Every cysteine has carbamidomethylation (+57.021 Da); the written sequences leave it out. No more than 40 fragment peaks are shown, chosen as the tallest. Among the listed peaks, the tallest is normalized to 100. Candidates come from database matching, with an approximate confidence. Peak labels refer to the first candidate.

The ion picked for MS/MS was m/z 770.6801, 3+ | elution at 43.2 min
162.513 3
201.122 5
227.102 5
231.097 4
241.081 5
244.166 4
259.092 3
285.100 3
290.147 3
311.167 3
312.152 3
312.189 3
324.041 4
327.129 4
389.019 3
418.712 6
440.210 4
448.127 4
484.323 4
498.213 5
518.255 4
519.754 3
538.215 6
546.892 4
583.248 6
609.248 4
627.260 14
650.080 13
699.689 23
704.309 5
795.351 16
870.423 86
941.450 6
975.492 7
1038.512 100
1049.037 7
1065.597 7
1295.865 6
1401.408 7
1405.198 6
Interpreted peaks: y(2) = 244.166; y(8) = 870.423; y(9) = 941.450; y(10) = 1038.512; y(10)++ = 519.754; b(2) = 259.092; b(6) = 627.260; b(2)-H2O = 241.081; b(5)-H2O = 538.215; b(6)-H2O = 609.248; a(2) = 231.097; int. EP = 227.102; int. PAAAE = 440.210
Potential peptides: {"EEEPAAAETNETPAPEAEAEPK": 0.90}
Modifications: none
Elemental formula: C96H148N24O42
Mass error: +0.1 ppm
Share of listed intensity explained: 60%
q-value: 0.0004
Neutral mass: 2309.018 Da
Order not shown by the fragments: E3-A6, A7-T12, P15-E20, P21-K22

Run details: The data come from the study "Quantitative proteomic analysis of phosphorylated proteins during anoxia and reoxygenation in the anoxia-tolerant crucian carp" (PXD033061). Source species: Carassius carassius. Conditions of this sample: material: brain; extract: phosphopeptides (TiO2 enrichment). Proteins were digested with trypsin. Data acquired on Q Exactive.